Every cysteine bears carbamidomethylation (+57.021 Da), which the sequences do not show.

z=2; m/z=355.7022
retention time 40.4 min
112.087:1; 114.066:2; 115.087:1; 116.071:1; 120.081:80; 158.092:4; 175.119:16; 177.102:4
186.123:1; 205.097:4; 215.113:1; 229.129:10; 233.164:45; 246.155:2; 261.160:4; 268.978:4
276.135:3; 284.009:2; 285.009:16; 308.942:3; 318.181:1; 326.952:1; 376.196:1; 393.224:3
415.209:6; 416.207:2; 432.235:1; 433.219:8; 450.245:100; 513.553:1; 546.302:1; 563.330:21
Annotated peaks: 175.119 = y1 +R | 246.155 = y2 +A | 393.224 = y3 +F | 450.245 = y4 +G | 563.330 = y5 +L | 261.160 = b2 +FL | 318.181 = b3 +G | 158.092 = y1-NH3 | 229.129 = y2-NH3 | 376.196 = y3-NH3 | 432.235 = y4-H2O | 433.219 = y4-NH3 | 546.302 = y5-NH3 | 233.164 = a2 | 177.102 = internal GF-CO | 205.097 = internal GF | 276.135 = internal GFA | 112.087 = immonium R-NH3 | 120.081 = immonium F
Putative peptide: FLGFAR
Probability: 0.99
Not ruled out: none found
Modifications: none; Molecular formula: C35H51N9O7; Calculated mass: 709.3911 Da; Precursor mass error: -1.8 ppm; Cleavages seen: 5 of 5; From protein: Ganglioside-induced differentiation-associated protein 1 (GDAP1, Q8TB36); Location: 260-265; Measured neutral mass: 709.390 Da; Residues whose order the peaks leave open: none

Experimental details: Sample origin: Homo sapiens. Protease used: trypsin. Peptide fragmentation: HCD.